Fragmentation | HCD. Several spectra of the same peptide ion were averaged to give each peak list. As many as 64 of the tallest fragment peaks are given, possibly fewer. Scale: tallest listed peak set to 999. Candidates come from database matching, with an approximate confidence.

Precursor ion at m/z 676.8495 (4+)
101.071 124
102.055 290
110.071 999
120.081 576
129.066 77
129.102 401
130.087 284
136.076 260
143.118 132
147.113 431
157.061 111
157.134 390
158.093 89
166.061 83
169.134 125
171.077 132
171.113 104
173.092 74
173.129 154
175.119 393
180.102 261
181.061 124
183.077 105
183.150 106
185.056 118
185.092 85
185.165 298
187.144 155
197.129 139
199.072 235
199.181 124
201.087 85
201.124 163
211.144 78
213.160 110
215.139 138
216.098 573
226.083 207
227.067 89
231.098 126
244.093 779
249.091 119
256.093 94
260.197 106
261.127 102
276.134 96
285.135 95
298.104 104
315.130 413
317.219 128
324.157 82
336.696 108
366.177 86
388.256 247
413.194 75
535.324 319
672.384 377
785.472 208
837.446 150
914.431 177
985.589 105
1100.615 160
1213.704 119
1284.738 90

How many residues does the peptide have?
24 residues in total.

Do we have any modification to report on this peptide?
Yes, the peptide bears oxidation on M5.

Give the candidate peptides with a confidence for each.
NEALM[+15.9949]TEILHDHAIDTVIHFAGLK
ID confidence: 99%
Other candidates: nothing close

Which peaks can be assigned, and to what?
y1: 147.113
y2: 260.197
y3: 317.219
y4: 388.256
y5: 535.324
y6: 672.384
y6^2: 336.696
y7: 785.472
y9: 985.589
y10: 1100.615
y11: 1213.704
y12: 1284.738
y15^2: 837.446
b2: 244.093
b3: 315.130
y1-H2O: 129.102
y1-NH3: 130.087
b2-H2O: 226.083
b2-NH3: 227.067
b3-NH3: 298.104
a2: 216.098
int AG-CO: 101.071
int AG: 129.066
int GL-CO: 143.118
int GL: 171.113
int EA-CO: 173.092
int TV-CO: 173.129
int EA-H2O: 183.077
int VI-CO: 185.165
int EA: 201.087
int TV: 201.124
int VI: 213.160
int TE: 231.098
int M[+15.9949]T: 249.091
int LM[+15.9949]: 261.127
int FAG: 276.134
int HF: 285.135
int LHD: 366.177
int HFAG: 413.194
E immonium: 102.055
H immonium: 110.071
F immonium: 120.081

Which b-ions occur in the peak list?
b2 and b3.

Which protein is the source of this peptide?
UDP-glucose 4-epimerase (galE, P09147), residues 61 to 84.

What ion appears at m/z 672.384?
The peak at m/z 672.384 is y6: the last 6 residues (HFAGLK), charge 1+.

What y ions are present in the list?
y1, y2, y3, y4, y5, y6, y7, y9, y10, y11, y12 and y15.